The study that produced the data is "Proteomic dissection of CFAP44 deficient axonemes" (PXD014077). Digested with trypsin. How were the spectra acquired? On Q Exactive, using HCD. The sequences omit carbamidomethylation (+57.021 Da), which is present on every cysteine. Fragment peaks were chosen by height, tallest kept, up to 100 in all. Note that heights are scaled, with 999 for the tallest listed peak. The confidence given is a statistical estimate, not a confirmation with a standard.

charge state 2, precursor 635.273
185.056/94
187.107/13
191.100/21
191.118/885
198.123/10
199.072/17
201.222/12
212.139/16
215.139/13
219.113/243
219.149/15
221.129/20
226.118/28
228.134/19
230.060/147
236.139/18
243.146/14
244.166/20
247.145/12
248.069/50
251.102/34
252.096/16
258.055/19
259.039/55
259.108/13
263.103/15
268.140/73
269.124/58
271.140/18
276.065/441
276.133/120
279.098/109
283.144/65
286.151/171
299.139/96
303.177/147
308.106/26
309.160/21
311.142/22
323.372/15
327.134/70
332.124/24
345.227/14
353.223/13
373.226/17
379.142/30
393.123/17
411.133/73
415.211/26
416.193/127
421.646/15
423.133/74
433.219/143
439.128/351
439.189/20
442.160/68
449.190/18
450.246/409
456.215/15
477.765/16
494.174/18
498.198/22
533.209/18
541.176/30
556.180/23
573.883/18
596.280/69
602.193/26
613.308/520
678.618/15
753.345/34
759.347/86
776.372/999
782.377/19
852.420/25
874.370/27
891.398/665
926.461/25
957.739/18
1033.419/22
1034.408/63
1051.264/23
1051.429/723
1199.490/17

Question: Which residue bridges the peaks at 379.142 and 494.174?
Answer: Measured gap 115.032 versus residue mass 115.027: a match to aspartate (D).

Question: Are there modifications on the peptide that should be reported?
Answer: No.

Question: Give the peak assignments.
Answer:
| m/z | ion |
|---|---|
| 303.18 | y(2) |
| 450.25 | y(3) |
| 613.31 | y(4) |
| 776.37 | y(5) |
| 891.40 | y(6) |
| 1051.43 | y(7) |
| 219.11 | b(2) |
| 379.14 | b(3) |
| 494.17 | b(4) |
| 286.15 | y(2)-NH3 |
| 433.22 | y(3)-NH3 |
| 596.28 | y(4)-NH3 |
| 759.35 | y(5)-NH3 |
| 874.37 | y(6)-NH3 |
| 1033.42 | y(7)-H2O |
| 1034.41 | y(7)-NH3 |
| 191.12 | a(2) |
| 248.07 | internal CD-CO |
| 251.10 | internal DY-CO |
| 276.07 | internal CD |
| 276.13 | internal FQ |
| 279.10 | internal DY |
| 299.14 | internal YY-CO |
| 308.11 | internal FC |
| 327.13 | internal YY |
| 423.13 | internal FCD |
| 439.13 | internal CDY |
| 442.16 | internal DYY |
| 602.19 | internal CDYY |

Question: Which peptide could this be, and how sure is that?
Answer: AFCDYYFQR - 99%

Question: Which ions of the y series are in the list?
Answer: y2, y3, y4, y5, y6 and y7.

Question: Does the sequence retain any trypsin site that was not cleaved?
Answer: No, none.